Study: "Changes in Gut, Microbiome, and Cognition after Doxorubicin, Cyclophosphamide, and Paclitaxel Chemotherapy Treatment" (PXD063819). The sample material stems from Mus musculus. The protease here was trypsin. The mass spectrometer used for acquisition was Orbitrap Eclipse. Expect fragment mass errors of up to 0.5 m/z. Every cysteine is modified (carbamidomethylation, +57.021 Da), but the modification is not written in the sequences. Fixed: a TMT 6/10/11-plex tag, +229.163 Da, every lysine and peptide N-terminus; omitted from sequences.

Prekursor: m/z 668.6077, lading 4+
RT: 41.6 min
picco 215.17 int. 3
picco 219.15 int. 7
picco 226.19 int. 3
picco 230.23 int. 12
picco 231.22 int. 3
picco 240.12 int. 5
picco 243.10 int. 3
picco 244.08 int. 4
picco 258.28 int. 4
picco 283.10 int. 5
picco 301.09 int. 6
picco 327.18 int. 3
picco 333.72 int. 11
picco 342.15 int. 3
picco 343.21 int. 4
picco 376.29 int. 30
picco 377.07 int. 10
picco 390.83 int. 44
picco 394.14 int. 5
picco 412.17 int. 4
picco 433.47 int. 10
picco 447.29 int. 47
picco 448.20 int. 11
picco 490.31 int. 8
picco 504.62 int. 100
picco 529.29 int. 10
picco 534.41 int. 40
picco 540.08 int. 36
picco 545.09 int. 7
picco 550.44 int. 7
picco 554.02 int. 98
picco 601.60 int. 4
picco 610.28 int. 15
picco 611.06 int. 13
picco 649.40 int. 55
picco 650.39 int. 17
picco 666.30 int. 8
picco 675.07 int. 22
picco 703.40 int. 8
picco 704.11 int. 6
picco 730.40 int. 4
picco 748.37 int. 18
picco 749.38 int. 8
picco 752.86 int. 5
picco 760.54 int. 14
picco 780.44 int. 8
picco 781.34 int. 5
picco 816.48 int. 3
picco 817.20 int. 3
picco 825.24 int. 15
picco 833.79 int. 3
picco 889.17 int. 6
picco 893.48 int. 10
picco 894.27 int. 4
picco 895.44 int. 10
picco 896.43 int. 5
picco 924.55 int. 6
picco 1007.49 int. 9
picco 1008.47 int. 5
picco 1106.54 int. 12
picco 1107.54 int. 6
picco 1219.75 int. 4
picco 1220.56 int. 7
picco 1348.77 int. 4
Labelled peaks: 376.29 y1 +K; 447.29 y2 +A; 534.41 y3 +S; 649.40 y4 +D; 748.37 y5 +V; 895.44 y6 +F; 343.21 b1 +L; 529.29 b3 +GE; 333.72 b4++ +H; 780.44 b5 +N; 390.83 b5++; 893.48 b6 +I; 1007.49 b7 +N; 504.62 b7++; 1106.54 b8 +V; 554.02 b8++; 1219.75 b9 +L; 610.28 b9++; 1348.77 b10 +E; 675.07 b10++; 703.40 b11++ +G; 760.54 b12++ +N; 825.24 b13++ +E; 889.17 b14++ +Q; 730.40 y5-H2O; 448.20 y2 isotope; 650.39 y4 isotope; 749.38 y5 isotope; 781.34 b5 isotope; 896.43 y6 isotope; 1008.47 b7 isotope; 1107.54 b8 isotope
Best match: LGEHNINVLEGNEQFVDSAK - 0.99
Molecular formula: C111[13C]8H189N29[15N]2O38; Theoretical neutral mass: 2670.4019 Da; Share of listed intensity explained: 76%; Cleavages seen: 18 of 19; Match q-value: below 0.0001; Protein's organism: Mus musculus; Observed mass: 2670.402 Da